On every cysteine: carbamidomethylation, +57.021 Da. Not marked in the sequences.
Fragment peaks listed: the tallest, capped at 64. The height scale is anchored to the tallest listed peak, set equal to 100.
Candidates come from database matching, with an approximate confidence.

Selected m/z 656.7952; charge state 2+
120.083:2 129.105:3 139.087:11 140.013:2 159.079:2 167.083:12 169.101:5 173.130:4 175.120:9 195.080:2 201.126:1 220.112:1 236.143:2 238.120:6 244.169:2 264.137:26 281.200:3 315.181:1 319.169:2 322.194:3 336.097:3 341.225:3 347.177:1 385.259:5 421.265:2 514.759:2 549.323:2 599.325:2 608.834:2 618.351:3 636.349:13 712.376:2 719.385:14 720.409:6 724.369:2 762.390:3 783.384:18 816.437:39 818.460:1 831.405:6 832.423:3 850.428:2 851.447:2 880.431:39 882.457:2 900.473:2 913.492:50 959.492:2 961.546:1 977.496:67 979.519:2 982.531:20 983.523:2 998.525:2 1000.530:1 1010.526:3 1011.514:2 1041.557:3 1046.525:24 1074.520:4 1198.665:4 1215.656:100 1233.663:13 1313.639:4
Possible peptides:
  APS[Phospho]PPM[Oxidation]SQVFR: confident, 99%
Elemental formula: C54H86N15O19PS; Precursor error: +5.8 ppm; Explained intensity: 52%; Bond coverage: 9 of 10; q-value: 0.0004; Protein match: Eukaryotic translation initiation factor 4E transporter (Eif4enif1, Q9EST3); Protein positions: 561-571; Organism: Mus musculus; Residues the ladder does not order: A1-P2
Ion assignments:
120.083 2 imm. F
129.105 3 ?
139.087 11 ?
140.013 2 ?
159.079 2 ?
167.083 12 ?
169.101 5 b2
173.130 4 ?
175.120 9 y1
195.080 2 ?
201.126 1 ?
220.112 1 ?
236.143 2 ?
238.120 6 b3-H3PO4
244.169 2 ?
264.137 26 ?
281.200 3 ?
315.181 1 ?
319.169 2 ?
322.194 3 y2
336.097 3 b3
341.225 3 ?
347.177 1 ?
385.259 5 ?
421.265 2 y3
514.759 2 ?
549.323 2 y4
599.325 2 ?
608.834 2 ?
618.351 3 y5-H2O
636.349 13 y5
712.376 2 ?
719.385 14 y6-CH4SO
720.409 6 ?
724.369 2 ?
762.390 3 ?
783.384 18 y6
816.437 39 y7-CH4SO
818.460 1 ?
831.405 6 ?
832.423 3 ?
850.428 2 ?
851.447 2 ?
880.431 39 y7
882.457 2 ?
900.473 2 ?
913.492 50 y8-CH4SO
959.492 2 y8-H2O
961.546 1 ?
977.496 67 y8
979.519 2 ?
982.531 20 ?
983.523 2 ?
998.525 2 ?
1000.530 1 ?
1010.526 3 ?
1011.514 2 ?
1041.557 3 ?
1046.525 24 y9-H3PO4
1074.520 4 ?
1198.665 4 ?
1215.656 100 ?
1233.663 13 ?
1313.639 4 ?

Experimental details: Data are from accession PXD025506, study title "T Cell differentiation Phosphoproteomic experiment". Sample origin: Mus musculus. The sample: strain: D10.G4.1 T cell line; material: CD4+ T cells; time: 10 min; medium: RPMI 1640 with 10% fetal bovine serum and IL-2; extract: Fe-NTA phosphopeptide enrichment of tryptic digest. Protease: trypsin. Instrument used: Q Exactive HF.